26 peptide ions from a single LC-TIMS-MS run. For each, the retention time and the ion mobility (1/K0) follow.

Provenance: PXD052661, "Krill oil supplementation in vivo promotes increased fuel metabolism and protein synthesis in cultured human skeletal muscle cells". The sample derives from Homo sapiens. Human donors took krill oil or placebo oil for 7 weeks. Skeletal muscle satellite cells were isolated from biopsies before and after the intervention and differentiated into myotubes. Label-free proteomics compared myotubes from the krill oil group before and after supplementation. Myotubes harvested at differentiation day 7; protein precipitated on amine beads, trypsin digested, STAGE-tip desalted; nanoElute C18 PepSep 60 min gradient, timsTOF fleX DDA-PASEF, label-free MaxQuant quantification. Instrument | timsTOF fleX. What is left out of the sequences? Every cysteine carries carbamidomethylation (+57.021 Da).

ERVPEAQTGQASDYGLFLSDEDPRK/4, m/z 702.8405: 27.0 min, 1/K0 0.864
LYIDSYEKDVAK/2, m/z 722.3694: 21.3 min, 1/K0 0.956
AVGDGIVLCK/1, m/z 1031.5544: 20.8 min, 1/K0 1.274
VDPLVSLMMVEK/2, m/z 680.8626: 46.9 min, 1/K0 0.862
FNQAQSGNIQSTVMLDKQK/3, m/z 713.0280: 20.1 min, 1/K0 0.882
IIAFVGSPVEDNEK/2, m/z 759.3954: 29.7 min, 1/K0 0.923
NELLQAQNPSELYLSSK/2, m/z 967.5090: 32.1 min, 1/K0 1.058
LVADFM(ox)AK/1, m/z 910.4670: 17.3 min, 1/K0 1.273
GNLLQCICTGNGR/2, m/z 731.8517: 26.3 min, 1/K0 0.910
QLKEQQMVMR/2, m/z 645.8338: 11.6 min, 1/K0 0.892
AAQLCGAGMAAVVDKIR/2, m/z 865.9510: 29.8 min, 1/K0 1.079
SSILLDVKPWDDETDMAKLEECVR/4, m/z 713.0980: 43.6 min, 1/K0 0.864
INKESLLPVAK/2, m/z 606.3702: 18.4 min, 1/K0 0.861
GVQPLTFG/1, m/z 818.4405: 31.3 min, 1/K0 1.198
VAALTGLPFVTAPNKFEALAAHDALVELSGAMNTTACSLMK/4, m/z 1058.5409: 61.1 min, 1/K0 0.980
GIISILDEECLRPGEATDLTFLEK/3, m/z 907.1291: 51.6 min, 1/K0 0.902
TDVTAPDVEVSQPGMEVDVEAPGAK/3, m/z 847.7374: 33.6 min, 1/K0 0.892
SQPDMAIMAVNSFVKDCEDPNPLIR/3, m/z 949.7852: 48.0 min, 1/K0 0.906
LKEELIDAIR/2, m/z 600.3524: 23.8 min, 1/K0 0.856
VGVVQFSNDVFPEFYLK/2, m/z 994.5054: 53.2 min, 1/K0 1.057
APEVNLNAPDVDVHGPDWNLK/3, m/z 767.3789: 35.3 min, 1/K0 0.879
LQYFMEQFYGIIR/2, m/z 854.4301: 51.7 min, 1/K0 0.991
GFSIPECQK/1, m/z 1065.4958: 18.8 min, 1/K0 1.274
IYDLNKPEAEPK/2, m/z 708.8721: 14.2 min, 1/K0 0.900
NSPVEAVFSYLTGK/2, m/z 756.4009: 55.0 min, 1/K0 0.904
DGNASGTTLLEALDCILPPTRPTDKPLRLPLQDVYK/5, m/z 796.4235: 55.7 min, 1/K0 0.885